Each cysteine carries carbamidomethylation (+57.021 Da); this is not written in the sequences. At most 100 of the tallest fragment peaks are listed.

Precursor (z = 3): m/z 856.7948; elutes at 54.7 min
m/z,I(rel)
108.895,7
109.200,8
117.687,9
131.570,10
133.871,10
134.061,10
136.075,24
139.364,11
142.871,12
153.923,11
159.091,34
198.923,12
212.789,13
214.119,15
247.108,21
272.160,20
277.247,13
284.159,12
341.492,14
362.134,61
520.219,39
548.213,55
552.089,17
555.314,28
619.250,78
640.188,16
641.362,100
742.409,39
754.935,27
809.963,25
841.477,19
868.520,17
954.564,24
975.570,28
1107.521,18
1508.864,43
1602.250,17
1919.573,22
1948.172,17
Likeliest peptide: (+26)-YGDWAVTIQPLTDKLVTPPASAAK
How sure: tentative
Measured neutral mass: 2567.363 Da
Fragment ions:
- immonium Y, 136.075
- immonium W, 159.091
- b2, 247.108
- y3-NH3, 272.160
- b3, 362.134
- a4, 520.219
- b4, 548.213
- int PLTDK, 555.314
- b5, 619.250
- y7, 641.362
- y8, 742.409
- y15^2+, 754.935
- y16-H2O^2+, 809.963
- y9, 841.477
- y10, 954.564
- y19^2+, 975.570
- y15, 1508.864

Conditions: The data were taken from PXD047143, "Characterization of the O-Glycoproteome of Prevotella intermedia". The biological material was derived from Prevotella intermedia ATCC 25611 = DSM 20706. Recorded for this sample: strain: ATCC 25611. Protein cleavage by trypsin. The instrument in this experiment was Orbitrap Fusion Lumos.